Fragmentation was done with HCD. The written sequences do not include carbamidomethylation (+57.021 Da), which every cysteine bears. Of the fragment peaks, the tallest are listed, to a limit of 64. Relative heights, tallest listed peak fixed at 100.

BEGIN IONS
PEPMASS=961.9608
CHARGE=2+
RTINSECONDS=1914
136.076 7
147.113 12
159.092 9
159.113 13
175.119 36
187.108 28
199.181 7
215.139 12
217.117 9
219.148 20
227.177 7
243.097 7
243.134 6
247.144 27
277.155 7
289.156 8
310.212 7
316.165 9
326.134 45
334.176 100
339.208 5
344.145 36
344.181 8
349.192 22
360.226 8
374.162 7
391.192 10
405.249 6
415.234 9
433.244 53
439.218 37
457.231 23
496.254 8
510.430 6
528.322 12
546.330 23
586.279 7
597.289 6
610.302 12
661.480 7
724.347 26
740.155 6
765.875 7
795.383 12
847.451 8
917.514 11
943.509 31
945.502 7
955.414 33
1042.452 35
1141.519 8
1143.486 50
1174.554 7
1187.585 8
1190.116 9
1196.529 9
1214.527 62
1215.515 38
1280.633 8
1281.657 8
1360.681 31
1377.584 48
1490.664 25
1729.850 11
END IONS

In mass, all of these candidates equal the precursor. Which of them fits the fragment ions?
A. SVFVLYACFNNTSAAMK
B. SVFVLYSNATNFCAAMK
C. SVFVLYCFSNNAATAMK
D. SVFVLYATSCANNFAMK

The answer is SVFVLYATSCANNFAMK, option D. Matched b and y fragment ions: 11 for A, 10 for B, 10 for C and 16 for D.

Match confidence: very high
Assigned peaks:
147.113	y1
349.192	y3
496.254	y4
610.302	y5
724.347	y6
795.383	y7
955.414	y8
1042.452	y9
1143.486	y10
1214.527	y11
1377.584	y12
1490.664	y13
187.108	b2
334.176	b3
433.244	b4
546.330	b5
1196.529	y11-H2O
316.165	b3-H2O
415.234	b4-H2O
528.322	b5-H2O
159.113	a2
405.249	a4
219.148	internal VF-CO
247.144	internal VF
277.155	internal LY
360.226	internal FVL
136.076	Imm-Y